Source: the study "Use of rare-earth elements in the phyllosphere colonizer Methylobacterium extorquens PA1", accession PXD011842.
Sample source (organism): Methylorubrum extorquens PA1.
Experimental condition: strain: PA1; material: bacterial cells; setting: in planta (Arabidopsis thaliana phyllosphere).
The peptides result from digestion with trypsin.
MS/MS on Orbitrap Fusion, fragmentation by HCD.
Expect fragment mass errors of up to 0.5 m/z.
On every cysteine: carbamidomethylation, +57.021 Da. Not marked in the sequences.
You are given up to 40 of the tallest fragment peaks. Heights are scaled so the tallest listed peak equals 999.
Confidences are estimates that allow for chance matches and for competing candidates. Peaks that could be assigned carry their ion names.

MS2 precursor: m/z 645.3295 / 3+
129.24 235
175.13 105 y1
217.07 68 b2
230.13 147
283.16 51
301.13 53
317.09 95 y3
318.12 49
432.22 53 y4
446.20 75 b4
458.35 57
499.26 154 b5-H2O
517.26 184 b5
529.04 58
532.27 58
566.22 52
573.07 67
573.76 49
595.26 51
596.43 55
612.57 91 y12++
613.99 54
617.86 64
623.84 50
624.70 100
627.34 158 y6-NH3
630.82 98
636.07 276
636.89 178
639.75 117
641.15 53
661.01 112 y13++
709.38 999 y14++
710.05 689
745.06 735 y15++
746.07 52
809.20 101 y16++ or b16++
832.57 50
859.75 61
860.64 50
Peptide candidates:
1. SETKAPPPRAPSAPDDAAR [0.99]
Modified residues: none | Formula: C81H132N26O29 | Error: +0.7 ppm | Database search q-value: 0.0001 | Residues whose order the peaks leave open: S1-E2, T3-K4, P8-D15